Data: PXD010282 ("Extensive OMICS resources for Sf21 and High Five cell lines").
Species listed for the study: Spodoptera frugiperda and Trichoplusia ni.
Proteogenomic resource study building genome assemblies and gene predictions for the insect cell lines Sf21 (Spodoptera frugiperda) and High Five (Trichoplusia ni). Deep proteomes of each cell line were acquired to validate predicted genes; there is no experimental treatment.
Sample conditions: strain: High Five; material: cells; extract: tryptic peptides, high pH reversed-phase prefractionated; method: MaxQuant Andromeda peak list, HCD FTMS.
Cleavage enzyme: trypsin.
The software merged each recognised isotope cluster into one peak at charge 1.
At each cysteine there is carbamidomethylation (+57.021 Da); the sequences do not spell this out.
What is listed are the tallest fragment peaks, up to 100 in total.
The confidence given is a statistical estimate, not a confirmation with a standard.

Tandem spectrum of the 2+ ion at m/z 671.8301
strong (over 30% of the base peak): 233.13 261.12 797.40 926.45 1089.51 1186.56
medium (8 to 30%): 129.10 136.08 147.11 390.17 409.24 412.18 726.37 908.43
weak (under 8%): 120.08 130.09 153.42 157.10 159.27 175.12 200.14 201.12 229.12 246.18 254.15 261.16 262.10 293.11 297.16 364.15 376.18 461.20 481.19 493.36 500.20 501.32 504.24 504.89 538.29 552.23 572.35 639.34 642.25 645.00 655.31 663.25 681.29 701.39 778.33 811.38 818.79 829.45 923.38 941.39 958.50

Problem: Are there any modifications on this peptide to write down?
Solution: No, there is none to report.

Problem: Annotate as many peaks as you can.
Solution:
147.11 → y1
246.18 → y2
409.24 → y3
538.29 → y4
639.34 → y5
726.37 → y6
797.40 → y7
926.45 → y8
1089.51 → y9
1186.56 → y10
157.10 → b2
254.15 → b3
130.09 → y1-NH3
908.43 → y8-H2O
129.10 → a2
233.13 → internal-PY-CO
261.12 → internal-PY
293.11 → internal-YE
364.15 → internal-YEA
390.17 → internal-PYE
461.20 → internal-PYEA
481.19 → internal-STEY
136.08 → Y immonium

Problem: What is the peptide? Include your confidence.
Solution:
#1 GVPYEASTEYVK (prob. 99%)

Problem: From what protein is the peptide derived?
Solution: SFRICE_003466 (SFRICE_003466, A0A2H1V2D8, Spodoptera frugiperda), residues 183 to 194; the same sequence is also encoded elsewhere (other genes: 2).

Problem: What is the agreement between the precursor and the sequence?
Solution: The m/z calculates to 671.8299, so the error is +0.3 ppm.

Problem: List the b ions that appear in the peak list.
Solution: b2 and b3.

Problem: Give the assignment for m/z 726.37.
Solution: m/z 726.37 represents y6, namely the last 6 residues (STEYVK), charge 1+.